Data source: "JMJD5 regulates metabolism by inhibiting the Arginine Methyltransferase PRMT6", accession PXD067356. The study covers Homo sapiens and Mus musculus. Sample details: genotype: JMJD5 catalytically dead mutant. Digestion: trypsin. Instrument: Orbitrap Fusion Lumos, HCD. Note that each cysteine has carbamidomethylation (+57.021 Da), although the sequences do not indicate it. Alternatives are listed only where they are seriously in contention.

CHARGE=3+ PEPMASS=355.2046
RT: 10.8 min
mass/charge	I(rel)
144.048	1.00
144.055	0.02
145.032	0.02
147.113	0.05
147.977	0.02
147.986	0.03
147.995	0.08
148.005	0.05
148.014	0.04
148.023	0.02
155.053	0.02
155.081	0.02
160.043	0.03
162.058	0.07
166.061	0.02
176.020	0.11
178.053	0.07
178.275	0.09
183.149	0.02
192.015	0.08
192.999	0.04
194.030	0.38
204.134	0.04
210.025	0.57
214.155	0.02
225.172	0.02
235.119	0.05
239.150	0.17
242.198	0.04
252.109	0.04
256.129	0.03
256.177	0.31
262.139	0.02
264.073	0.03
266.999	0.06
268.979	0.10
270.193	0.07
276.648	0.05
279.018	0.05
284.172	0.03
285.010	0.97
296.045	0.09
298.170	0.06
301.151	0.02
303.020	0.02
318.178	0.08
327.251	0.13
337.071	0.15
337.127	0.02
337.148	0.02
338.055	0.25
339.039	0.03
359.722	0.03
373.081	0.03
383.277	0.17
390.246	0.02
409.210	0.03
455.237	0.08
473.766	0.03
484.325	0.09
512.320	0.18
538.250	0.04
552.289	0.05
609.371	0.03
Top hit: RILEPHNGK
Chance of being right: 90%
Mods: none
Calculated monoisotopic mass: 1062.5934 Da
Mass error: -1.4 ppm
Backbone bonds with an ion: 7 of 8
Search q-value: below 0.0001
Protein match: Tyrosine-protein phosphatase non-receptor type 1 (PTPN1, P18031)
Residues: 315-323
Organism: Homo sapiens
Neutral mass: 1062.592 Da
Residues the ladder does not order: R1-I2
Matched peaks: y1 (147.113), y2 (204.134), a2 (242.198), b2 (270.193), y5^2 (276.648), y3-NH3 (301.151), y3 (318.178), b3 (383.277), y4 (455.237), a4 (484.325), b4 (512.320), y5 (552.289), b5 (609.371)